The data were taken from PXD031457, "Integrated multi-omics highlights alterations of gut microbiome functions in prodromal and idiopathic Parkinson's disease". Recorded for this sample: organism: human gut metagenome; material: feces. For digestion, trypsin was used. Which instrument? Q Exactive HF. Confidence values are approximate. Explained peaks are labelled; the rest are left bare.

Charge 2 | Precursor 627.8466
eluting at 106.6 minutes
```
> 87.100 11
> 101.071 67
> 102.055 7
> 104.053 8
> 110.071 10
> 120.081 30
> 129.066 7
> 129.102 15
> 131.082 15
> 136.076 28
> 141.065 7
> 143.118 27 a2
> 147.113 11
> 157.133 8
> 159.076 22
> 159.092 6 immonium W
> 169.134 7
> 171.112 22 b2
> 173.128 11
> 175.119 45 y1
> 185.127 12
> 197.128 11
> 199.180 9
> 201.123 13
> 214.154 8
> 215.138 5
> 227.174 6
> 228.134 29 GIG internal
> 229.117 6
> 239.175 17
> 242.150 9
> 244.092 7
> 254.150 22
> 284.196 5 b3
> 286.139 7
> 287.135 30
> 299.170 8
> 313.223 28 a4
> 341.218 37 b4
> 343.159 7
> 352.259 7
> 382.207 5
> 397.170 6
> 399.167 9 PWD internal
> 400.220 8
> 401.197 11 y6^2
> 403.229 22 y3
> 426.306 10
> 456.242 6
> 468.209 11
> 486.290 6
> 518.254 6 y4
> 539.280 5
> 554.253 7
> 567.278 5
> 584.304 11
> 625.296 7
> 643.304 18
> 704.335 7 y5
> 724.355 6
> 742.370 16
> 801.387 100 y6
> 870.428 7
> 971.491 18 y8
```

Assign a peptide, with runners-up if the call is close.
IGIGIPWDLDR [secure]